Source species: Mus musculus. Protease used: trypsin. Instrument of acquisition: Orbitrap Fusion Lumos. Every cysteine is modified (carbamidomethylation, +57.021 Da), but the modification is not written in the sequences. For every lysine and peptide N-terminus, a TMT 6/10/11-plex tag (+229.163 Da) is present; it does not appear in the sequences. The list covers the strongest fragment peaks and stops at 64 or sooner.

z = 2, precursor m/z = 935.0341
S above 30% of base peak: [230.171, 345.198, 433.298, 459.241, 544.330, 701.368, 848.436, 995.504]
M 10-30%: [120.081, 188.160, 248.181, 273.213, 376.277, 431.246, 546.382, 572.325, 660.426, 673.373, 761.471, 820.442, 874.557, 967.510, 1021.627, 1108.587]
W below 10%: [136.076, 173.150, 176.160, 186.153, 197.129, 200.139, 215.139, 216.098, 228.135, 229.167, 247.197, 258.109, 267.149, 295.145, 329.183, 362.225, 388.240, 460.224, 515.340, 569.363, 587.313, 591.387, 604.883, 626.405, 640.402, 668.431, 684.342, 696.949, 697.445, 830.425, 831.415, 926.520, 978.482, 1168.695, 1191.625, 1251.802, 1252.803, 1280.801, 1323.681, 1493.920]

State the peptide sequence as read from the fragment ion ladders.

At charge 2+, a precursor m/z of 935.0341 gives a neutral mass of 1868.054 Da.

y series, reading in from the C-terminus, initial value water plus a proton (19.018):
y1 376.277: +357.259 = K(+229.16)
y2 433.298: +57.021 = G
y3 546.382: +113.084 = L/I
y4 660.426: +114.044 = N
y5 761.471: +101.045 = T
y6 874.557: +113.086 = L/I
y7 1021.627: +147.070 = F
y8 1168.695: +147.068 = F
Mass difference, last y ion to MH+: 700.37 = an unresolved gap

b ladder (N-terminus first), start = proton (1.007):
b1 345.198: +344.191 = D with the terminal +229.16
b2 459.241: +114.043 = N
b3 572.325: +113.084 = L/I
b4 701.368: +129.043 = E
b5 848.436: +147.068 = F
b6 995.504: +147.068 = F
b7 1108.587: +113.083 = L/I
b9 1323.681: +215.094 = a gap consistent with N + T, or Q + S
Delta mass, final b ion to full peptide (MH+ minus water): 527.37 = an unresolved gap

So the match is DNLEFFLTNLGK, and its mass works out to 1868.045 Da. The mass differences alone cannot distinguish L from I.

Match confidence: firm, 99%
Fragment assignments: 376.28 is y1+, 433.30 is y2+, 546.38 is y3+, 660.43 is y4+, 761.47 is y5+, 874.56 is y6+, 1021.63 is y7+, 1168.70 is y8+, 345.20 is b1+, 459.24 is b2+, 572.33 is b3+, 701.37 is b4+, 848.44 is b5+, 995.50 is b6+, 1108.59 is b7+, 1323.68 is b9+, 684.34 is b4-NH3+, 830.43 is b5-H2O+, 831.42 is b5-NH3+, 978.48 is b6-NH3+, 1191.63 is b8-H2O+, 431.25 is a2+, 544.33 is a3+, 673.37 is a4+, 820.44 is a5+, 967.51 is a6+, 926.52 is p-NH3++, 197.13 is int LT-H2O, 200.14 is int NL-CO, 215.14 is int LT, 216.10 is int TN, 228.14 is int NL, 267.15 is int FF-CO, 295.15 is int FF, 329.18 is int LTN, 120.08 is imm F, 230.17 is tag ion